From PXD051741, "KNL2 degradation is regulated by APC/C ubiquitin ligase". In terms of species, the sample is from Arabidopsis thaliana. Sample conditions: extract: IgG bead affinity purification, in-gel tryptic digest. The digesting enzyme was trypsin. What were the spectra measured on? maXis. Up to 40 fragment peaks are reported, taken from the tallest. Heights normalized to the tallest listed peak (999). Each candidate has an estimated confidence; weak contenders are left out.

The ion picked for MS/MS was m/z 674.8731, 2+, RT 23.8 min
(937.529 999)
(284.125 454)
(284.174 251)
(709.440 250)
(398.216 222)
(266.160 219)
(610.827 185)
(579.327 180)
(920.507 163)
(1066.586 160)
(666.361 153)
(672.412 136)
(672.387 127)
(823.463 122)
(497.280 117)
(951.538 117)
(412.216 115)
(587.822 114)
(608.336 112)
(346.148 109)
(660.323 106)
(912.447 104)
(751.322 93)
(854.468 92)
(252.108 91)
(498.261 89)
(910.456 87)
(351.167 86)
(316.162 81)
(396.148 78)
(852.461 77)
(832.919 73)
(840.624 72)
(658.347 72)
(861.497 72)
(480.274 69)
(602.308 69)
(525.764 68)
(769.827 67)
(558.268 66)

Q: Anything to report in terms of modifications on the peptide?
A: No, there is none to report.

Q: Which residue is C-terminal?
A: Residue: lysine (K).

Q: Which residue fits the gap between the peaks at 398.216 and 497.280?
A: A difference of 99.064 is observed; it matches valine (V), residue mass 99.068.

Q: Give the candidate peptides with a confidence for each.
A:
#1 PGEKPMIVVNHK | 99%

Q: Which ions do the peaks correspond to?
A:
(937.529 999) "y8"
(284.125 454) "b3"
(284.174 251) "y2"
(709.440 250) "y6"
(398.216 222) "y3"
(266.160 219) "y2-H2O"
(610.827 185) "unassigned"
(579.327 180) "y5-NH3"
(920.507 163) "y8-NH3"
(1066.586 160) "unassigned"
(666.361 153) "p-NH3++"
(672.412 136) "unassigned"
(672.387 127) "unassigned"
(823.463 122) "y7-NH3"
(497.280 117) "y4"
(951.538 117) "b9"
(412.216 115) "b4"
(587.822 114) "unassigned"
(608.336 112) "unassigned"
(346.148 109) "unassigned"
(660.323 106) "unassigned"
(912.447 104) "unassigned"
(751.322 93) "unassigned"
(854.468 92) "unassigned"
(252.108 91) "internal NH"
(498.261 89) "unassigned"
(910.456 87) "unassigned"
(351.167 86) "unassigned"
(316.162 81) "unassigned"
(396.148 78) "unassigned"
(852.461 77) "b8"
(832.919 73) "unassigned"
(840.624 72) "unassigned"
(658.347 72) "unassigned"
(861.497 72) "unassigned"
(480.274 69) "unassigned"
(602.308 69) "unassigned"
(525.764 68) "unassigned"
(769.827 67) "unassigned"
(558.268 66) "unassigned"

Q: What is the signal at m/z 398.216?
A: For m/z 398.216, the assignment is y3: the last 3 residues (NHK), charge 1+.

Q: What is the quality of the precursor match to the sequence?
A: The calculated m/z comes out at 674.8739, for an error of -1.2 ppm.